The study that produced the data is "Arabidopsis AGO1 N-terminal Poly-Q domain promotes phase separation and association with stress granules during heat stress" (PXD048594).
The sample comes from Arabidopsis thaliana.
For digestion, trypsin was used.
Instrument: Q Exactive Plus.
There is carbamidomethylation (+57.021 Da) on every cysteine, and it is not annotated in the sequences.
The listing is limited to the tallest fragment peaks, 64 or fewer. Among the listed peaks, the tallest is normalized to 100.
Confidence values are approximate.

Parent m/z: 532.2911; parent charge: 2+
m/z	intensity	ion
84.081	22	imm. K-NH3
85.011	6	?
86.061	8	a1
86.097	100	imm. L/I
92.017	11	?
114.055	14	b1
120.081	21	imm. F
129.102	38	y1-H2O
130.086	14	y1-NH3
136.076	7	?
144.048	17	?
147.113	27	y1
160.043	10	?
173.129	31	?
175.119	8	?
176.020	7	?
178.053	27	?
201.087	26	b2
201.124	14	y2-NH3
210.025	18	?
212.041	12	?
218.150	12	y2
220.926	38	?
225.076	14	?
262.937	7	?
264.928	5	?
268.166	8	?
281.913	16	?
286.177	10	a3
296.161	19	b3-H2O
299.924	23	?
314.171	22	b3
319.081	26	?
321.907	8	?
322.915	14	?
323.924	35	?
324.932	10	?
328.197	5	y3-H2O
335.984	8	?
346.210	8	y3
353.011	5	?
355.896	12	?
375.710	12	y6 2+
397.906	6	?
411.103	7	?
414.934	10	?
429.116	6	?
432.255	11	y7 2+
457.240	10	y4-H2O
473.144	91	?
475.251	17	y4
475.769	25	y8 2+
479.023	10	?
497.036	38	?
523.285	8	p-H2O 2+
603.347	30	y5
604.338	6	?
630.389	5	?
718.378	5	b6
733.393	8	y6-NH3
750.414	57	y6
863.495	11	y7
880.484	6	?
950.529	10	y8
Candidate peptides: {"(+42.01)-ASLFKEQAK": "99%"}
Modified residues: acetylation on the N-terminus | Formula: C48H78N12O15 | Monoisotopic mass: 1062.5710 Da | Intensity explained: 50% | Backbone bonds with an ion: 8 of 8 | Precursor neutral mass: 1062.568 Da